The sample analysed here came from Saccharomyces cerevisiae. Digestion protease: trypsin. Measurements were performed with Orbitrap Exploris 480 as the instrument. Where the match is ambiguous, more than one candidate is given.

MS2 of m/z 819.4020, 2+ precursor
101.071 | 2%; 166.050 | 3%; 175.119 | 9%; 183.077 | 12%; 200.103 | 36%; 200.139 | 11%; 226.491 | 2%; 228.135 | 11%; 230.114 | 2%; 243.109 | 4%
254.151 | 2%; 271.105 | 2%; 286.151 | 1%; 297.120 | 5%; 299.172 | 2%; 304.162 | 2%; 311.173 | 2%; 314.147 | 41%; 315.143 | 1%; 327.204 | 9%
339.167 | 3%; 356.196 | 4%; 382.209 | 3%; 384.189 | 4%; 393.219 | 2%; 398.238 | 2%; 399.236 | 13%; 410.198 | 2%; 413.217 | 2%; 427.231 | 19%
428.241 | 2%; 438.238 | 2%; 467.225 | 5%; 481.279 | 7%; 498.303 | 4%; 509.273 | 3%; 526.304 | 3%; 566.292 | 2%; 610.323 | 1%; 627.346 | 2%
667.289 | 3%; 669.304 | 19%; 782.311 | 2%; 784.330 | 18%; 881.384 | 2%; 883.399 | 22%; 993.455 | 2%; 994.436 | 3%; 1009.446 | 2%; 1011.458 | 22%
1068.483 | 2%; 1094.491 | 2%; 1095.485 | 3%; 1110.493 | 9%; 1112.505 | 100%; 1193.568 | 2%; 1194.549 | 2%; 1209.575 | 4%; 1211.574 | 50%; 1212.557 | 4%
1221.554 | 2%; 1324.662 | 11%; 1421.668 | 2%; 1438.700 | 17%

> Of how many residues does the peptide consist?
It contains 14 residues.

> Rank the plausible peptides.
AQNLVTQVDCVYER (prob. 0.99)

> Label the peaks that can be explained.
- y1, 175.119
- y2, 304.162
- y3, 467.225
- y4, 566.292
- y5, 669.304
- y6, 784.330
- y7, 883.399
- y8, 1011.458
- y9, 1112.505
- y10, 1211.574
- y11, 1324.662
- y12, 1438.700
- b2, 200.103
- b3, 314.147
- b4, 427.231
- b5, 526.304
- b6, 627.346
- y8-H2O, 993.455
- y8-NH3, 994.436
- y9-H2O, 1094.491
- y9-NH3, 1095.485
- y10-H2O, 1193.568
- y10-NH3, 1194.549
- y12-NH3, 1421.668
- b2-NH3, 183.077
- b3-NH3, 297.120
- b5-NH3, 509.273
- b6-NH3, 610.323
- a3, 286.151
- a4, 399.236
- a5, 498.303
- int NL-CO, 200.139
- int NL, 228.135
- int TQ, 230.114
- int QN, 243.109
- int NLV, 327.204
- int QNL, 356.196
- imm Q, 101.071

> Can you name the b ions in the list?
b2, b3, b4, b5 and b6.

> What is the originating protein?
Protein DIA2 (DIA2, Q08496), residues 705 to 718.

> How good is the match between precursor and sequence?
m/z calculated: 819.4012. Resulting error: +0.9 ppm.

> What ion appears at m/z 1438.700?
Ion: y12. m/z: 1438.700. Corresponds to the last 12 residues (NLVTQVDCVYER), charge 1+.